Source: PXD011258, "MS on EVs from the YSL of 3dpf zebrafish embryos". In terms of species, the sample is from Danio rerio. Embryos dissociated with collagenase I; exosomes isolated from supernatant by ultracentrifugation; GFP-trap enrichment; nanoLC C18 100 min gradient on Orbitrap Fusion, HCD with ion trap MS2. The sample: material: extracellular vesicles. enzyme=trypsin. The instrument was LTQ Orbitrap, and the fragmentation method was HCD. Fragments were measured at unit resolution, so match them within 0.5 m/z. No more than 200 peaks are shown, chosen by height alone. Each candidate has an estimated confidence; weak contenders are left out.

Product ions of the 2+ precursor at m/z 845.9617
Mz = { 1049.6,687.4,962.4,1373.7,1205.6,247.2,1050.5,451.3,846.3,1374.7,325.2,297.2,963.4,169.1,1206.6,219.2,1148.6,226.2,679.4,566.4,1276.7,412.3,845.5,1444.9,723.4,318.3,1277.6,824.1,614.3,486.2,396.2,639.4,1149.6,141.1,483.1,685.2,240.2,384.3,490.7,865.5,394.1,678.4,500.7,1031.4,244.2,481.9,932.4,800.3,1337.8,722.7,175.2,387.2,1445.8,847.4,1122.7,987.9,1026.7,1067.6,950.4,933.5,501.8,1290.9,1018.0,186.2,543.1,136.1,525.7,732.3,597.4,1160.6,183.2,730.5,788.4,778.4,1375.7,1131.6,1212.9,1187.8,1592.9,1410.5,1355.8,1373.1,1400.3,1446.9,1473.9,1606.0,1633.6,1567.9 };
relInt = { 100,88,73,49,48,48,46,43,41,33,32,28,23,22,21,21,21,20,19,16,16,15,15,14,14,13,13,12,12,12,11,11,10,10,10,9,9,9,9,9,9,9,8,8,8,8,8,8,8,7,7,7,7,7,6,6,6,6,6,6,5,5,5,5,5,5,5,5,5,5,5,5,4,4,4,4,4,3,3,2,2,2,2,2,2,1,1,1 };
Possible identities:
- VFAPAGVSPSVLN[Deamidated]LYR (confident, 99%)
PTMs: deamidation on N13 | Chemical formula: C79H123N19O22 | Mass error: -0.1 ppm | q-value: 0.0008 | Protein's organism: Danio rerio | Order not shown by the fragments: V1-F2, L14-Y15
Peak annotations: 136.1 imm Y, 175.2 y1, 219.2 a2, 247.2 b2, 318.3 b3, 387.2 a4, 451.3 y3, 481.9 y8++, 486.2 b5, 566.4 y4, 614.3 a7, 678.4 y13-H2O++, 679.4 y5, 687.4 y13++, 778.4 y6, 865.5 y7, 962.4 y8, 963.4 y8 isotope, 1049.6 y9, 1050.5 y9 isotope, 1131.6 y10-NH3, 1148.6 y10, 1149.6 y10 isotope, 1187.8 y11-H2O, 1205.6 y11, 1206.6 y11 isotope, 1276.7 y12, 1277.6 y12 isotope, 1355.8 y13-H2O, 1373.7 y13, 1374.7 y13 isotope, 1444.9 y14, 1445.8 y14 isotope